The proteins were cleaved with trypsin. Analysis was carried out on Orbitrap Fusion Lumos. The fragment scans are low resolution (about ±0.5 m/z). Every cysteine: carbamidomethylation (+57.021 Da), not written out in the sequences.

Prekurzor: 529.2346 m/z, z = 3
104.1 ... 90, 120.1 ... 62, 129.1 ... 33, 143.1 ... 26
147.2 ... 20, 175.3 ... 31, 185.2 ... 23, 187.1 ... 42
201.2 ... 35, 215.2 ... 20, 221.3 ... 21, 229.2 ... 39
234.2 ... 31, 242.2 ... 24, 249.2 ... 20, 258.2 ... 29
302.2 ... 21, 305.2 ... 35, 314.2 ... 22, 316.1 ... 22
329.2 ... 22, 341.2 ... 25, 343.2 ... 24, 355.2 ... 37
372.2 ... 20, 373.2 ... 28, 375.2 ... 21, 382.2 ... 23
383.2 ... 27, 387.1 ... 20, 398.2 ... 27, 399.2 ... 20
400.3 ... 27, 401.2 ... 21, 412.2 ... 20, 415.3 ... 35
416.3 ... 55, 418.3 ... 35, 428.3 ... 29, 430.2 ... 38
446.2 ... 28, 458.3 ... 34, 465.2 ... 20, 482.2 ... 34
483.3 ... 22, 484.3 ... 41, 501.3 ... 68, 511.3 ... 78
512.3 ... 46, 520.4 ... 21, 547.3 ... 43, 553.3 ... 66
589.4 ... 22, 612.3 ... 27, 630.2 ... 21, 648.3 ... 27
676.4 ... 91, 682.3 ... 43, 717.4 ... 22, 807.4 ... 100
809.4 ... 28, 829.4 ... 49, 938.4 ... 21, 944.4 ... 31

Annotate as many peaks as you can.
y1 +K (147.2); y2 +S (234.2); y3 +A (305.2); y4 +L (418.3); y5 +E (547.3); y6 +E (676.4); y7 +M (807.4); y8 +M (938.4); b4 (375.2); b5 +A (446.2); b7 +MA (648.3); b10++ +MME (520.4); y1-H2O (129.1); y4-H2O (400.3); b5-H2O (428.3); b7-H2O (630.2); b10-H2O++ (511.3); imm M (104.1)

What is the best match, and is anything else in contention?
STGEAMAMMEELASK [very strong]

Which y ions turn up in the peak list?
y1, y2, y3, y4, y5, y6, y7 and y8.